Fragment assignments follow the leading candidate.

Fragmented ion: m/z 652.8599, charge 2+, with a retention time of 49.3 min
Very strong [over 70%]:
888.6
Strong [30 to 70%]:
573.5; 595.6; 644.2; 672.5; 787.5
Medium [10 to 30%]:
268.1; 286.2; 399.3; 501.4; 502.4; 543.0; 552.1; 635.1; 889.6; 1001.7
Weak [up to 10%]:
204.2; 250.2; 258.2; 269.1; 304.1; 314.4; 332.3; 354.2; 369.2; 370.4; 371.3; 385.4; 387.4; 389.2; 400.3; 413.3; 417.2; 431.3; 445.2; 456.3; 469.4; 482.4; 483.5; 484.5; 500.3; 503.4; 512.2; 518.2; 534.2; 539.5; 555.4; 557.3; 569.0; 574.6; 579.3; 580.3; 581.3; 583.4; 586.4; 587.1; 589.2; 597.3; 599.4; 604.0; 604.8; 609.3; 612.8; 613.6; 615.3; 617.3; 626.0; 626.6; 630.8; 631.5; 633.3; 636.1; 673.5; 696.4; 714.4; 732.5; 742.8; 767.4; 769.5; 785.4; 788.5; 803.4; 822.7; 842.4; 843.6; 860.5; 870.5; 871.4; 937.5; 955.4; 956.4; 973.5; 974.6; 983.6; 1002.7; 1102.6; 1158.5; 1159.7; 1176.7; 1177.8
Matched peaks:
204.2,y2
332.3,y3
502.4,y5
573.5,y6
672.5,y7
787.5,y8
888.6,y9
445.2,y9++
1001.7,y10
501.4,y10++
1102.6,y11
552.1,y11++
595.6,y12++
304.1,b3
417.2,b4
518.2,b5
633.3,b6
732.5,b7
803.4,b8
860.5,b9
973.5,b10
555.4,y6-H2O
769.5,y8-H2O
870.5,y9-H2O
286.2,b3-H2O
399.3,b4-H2O
500.3,b5-H2O
615.3,b6-H2O
714.4,b7-H2O
785.4,b8-H2O
842.4,b9-H2O
543.0,y11-H2O++ or b11-NH3++
644.2,parent-H2O++
400.3,b4-H2O isotope
503.4,y5 isotope
574.6,y6 isotope
673.5,y7 isotope
788.5,y8 isotope
843.6,b9-H2O isotope
871.4,y9-H2O isotope
889.6,y9 isotope
974.6,b10 isotope
1002.7,y10 isotope
Putative peptide: DSTITDVAGLKGK (firm)
Calculated mass: 1303.6983 Da | Error: +5.3 ppm | Bond coverage: 11 of 12 | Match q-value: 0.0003 | Observed mass: 1303.705 Da | Order taken from the database: G12-K13

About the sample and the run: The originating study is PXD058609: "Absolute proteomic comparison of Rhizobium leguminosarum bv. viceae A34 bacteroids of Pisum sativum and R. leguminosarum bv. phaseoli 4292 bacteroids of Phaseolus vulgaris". Bacteroid proteomes of near isogenic Rhizobium leguminosarum strains were compared between pea nodules (bv. viciae A34) and common bean nodules (bv. phaseoli 4292). Absolute protein abundance was measured with a Hi3 spike-in standard, using three biological replicates each run three times. Experimental condition: material: root nodule bacteroids. The peptides result from digestion with trypsin. Tandem mass spectra were obtained on LTQ Orbitrap by means of CID fragmentation. Fragments were measured at unit resolution, so match them within 0.5 m/z.